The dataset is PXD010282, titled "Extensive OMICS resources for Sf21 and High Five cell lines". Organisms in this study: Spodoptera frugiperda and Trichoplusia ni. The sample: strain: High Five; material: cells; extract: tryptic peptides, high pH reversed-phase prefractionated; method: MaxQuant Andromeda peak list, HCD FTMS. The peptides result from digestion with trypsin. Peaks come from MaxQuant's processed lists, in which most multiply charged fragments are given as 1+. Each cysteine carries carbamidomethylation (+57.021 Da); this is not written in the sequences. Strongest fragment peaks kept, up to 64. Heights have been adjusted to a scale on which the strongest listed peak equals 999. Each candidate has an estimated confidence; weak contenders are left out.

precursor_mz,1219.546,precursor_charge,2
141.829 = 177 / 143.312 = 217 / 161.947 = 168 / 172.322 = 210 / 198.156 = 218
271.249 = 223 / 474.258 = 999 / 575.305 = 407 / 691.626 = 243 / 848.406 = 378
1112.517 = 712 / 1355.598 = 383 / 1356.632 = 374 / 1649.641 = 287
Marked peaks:
m/z 474.258: y4
m/z 575.305: y5
m/z 848.406: y8
m/z 1112.517: y10
m/z 1355.598: y12
Hits:
1. QVFSDMDFLGWYTTGDTPTEK | very likely, 90%
Mods: none; Formula: C110H156N24O37S; Share of listed intensity explained: 58%; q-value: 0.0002; Protein match: COP9 signalosome complex subunit 6 (LOC113492760, A0A7E5VD89); Location: 128-148; Organism: Trichoplusia ni